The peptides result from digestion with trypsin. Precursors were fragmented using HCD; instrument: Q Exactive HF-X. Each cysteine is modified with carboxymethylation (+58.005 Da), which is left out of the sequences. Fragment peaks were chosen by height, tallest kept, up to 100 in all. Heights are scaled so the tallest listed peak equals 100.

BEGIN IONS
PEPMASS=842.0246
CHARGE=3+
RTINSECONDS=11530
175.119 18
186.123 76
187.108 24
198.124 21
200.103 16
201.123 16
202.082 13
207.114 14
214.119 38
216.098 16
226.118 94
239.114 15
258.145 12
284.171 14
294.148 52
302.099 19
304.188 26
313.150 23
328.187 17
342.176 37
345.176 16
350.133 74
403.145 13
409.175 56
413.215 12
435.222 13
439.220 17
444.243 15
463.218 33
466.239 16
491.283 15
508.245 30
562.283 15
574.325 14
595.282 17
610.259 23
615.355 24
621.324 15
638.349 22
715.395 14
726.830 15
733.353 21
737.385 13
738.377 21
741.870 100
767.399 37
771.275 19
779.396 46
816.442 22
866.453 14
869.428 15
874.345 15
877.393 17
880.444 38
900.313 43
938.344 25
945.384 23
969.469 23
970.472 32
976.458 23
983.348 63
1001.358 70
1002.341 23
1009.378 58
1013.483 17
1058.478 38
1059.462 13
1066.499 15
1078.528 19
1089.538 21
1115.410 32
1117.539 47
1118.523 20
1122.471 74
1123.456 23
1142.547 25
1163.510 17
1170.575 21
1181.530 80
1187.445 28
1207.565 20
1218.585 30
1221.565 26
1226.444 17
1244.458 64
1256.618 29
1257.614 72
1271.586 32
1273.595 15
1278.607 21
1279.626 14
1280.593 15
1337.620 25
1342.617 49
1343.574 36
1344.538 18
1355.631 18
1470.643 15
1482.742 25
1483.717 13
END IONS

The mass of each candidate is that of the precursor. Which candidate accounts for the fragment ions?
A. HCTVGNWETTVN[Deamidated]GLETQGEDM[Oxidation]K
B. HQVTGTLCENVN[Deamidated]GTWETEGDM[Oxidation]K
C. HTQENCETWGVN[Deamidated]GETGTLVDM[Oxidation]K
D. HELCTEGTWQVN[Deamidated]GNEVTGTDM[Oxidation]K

C, namely HTQENCETWGVN[Deamidated]GETGTLVDM[Oxidation]K. The b and y ion matches total 2 for A, 4 for B, 18 for C and 3 for D.

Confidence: very high
Explained peaks: [(239.11, "b2"), (294.15, "y2"), (302.10, "int. N[Deamidated]GE"), (328.19, "int. LVD"), (345.18, "y3-64"), (403.15, "int. N[Deamidated]GET"), (409.18, "y3"), (444.24, "y4-64"), (508.25, "y4"), (610.26, "b5"), (621.32, "y5"), (715.40, "y7-64"), (771.28, "b6"), (779.40, "y7"), (816.44, "y8-64"), (877.39, "y16^2"), (880.44, "y8"), (900.31, "b7"), (983.35, "b8-18"), (1001.36, "b8"), (1066.50, "y10"), (1117.54, "y11-64"), (1163.51, "y11-18"), (1181.53, "y11"), (1187.45, "b9"), (1226.44, "b10-18"), (1244.46, "b10"), (1280.59, "y12"), (1337.62, "y13")]